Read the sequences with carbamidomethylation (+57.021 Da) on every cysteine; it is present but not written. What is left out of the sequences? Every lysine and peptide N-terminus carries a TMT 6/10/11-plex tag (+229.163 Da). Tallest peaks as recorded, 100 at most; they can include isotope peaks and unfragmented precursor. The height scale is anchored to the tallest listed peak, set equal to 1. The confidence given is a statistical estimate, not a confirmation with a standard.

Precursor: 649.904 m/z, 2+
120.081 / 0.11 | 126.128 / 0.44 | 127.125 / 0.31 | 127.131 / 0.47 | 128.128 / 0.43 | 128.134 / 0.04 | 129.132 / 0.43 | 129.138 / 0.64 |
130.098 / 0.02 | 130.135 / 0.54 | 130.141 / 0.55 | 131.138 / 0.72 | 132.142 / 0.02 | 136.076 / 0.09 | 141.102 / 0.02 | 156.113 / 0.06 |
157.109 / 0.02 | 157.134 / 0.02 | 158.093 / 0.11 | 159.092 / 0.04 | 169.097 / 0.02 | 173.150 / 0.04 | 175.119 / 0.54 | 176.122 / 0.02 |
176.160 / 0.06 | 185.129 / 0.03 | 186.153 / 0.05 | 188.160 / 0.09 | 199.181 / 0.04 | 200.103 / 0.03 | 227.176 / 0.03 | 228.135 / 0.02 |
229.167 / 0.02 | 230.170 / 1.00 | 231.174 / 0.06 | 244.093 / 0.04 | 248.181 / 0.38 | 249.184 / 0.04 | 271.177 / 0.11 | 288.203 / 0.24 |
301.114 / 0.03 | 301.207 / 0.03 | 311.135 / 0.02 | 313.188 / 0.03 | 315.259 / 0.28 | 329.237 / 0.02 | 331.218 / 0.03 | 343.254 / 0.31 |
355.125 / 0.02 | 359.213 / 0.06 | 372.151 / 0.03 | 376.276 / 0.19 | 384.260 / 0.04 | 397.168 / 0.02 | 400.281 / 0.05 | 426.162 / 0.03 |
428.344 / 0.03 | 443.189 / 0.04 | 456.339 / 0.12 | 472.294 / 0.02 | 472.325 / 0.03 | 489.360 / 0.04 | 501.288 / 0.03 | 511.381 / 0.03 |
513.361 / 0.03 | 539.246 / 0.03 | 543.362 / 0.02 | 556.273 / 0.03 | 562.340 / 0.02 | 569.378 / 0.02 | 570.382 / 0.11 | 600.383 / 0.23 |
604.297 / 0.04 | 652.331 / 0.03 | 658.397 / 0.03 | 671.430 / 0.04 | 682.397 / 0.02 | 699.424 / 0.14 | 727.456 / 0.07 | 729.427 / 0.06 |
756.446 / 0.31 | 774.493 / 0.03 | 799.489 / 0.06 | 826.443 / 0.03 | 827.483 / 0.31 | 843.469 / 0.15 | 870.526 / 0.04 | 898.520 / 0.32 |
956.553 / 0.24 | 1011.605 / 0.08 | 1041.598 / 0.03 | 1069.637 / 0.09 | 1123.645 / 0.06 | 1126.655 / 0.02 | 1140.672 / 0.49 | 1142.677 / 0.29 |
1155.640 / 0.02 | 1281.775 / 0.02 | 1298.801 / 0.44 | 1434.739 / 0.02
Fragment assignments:
126.128: reporter ion
127.125: reporter ion
127.131: reporter ion
128.128: reporter ion
128.134: reporter ion
129.132: reporter ion
129.138: reporter ion
130.135: reporter ion
130.141: reporter ion
131.138: reporter ion
132.142: reporter ion M+1
157.109: y1-H2O
157.134: internal AL-CO
158.093: y1-NH3
175.119: y1
176.122: y1 M+1
185.129: internal AL
199.181: internal LL-CO
200.103: internal GAA
227.176: internal LL
228.135: internal IN
230.170: cleaved tag
231.174: cleaved tag M+1
244.093: internal NE
271.177: y2-NH3
288.203: y2
301.114: internal NEG
313.188: internal GAAL
315.259: a1
343.254: b1
372.151: internal NEGA
384.260: y3-NH3
428.344: a2
456.339: b2
472.325: y4
543.362: y5
570.382: b3
600.383: y6
671.430: a4
682.397: b4-NH3
699.424: b4
729.427: y7
756.446: b5
799.489: a6
826.443: y8-NH3
827.483: b6
843.469: y8
870.526: a7
898.520: b7
956.553: y9
1011.605: b8
1298.801: parent
Rank 1: IINEGAALLR
Conf.: toss-up, 50%
Could also be: IINEGAAILR (toss-up, 50%)
Observed mass: 1297.793 Da

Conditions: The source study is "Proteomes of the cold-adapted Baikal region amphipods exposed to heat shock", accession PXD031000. enzyme=trypsin. The instrument was Q Exactive. Charge deconvolution was applied to those fragments whose charge was readable.